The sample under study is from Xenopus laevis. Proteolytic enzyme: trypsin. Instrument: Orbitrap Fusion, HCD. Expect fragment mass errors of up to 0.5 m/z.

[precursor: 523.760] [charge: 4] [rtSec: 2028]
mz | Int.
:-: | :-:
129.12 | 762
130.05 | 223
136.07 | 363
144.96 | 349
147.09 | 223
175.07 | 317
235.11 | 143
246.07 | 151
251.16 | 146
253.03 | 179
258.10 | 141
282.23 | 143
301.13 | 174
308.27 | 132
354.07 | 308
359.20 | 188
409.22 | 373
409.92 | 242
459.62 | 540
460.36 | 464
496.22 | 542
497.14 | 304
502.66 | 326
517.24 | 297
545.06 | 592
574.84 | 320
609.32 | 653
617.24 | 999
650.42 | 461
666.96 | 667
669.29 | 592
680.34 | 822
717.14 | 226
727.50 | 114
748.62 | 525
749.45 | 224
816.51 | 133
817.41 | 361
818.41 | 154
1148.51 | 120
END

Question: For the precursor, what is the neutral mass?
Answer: A neutral mass of 2091.011 Da follows from (m/z − 1.00728) × 4.

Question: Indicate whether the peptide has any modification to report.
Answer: Negative.

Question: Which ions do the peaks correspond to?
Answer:
- y1 +R, 175.07
- y2 +A, 246.07
- y3 +L, 359.20
- y4 +H, 496.22
- y5 +L, 609.32
- y6 +A, 680.34
- y7 +H, 817.41
- y7++, 409.22
- y9++ +DT, 517.24
- y10 +D, 1148.51
- y10++, 574.84
- y12++ +AL, 666.96
- y13++ +Y, 748.62
- y14+++ +H, 545.06
- y16+++ +TD, 617.24
- y18+++ +GV, 669.29
- b2 +SG, 144.96
- imm Y, 136.07
- y7 iso1, 818.41

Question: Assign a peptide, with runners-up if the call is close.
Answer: SGVTDHYALDDTHALHLAR
Certainty: high
Other possibilities: none

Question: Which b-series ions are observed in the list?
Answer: b2.

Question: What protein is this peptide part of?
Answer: Methylcrotonoyl-CoA carboxylase beta chain, mitochondrial (mccc2.S, A2VD97), residues 269 to 287 (shared; other genes: 1).

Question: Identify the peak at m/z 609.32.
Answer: Identity of m/z 609.32: y5 - the last 5 residues (LHLAR), charge 1+.

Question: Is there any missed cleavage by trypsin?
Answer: No.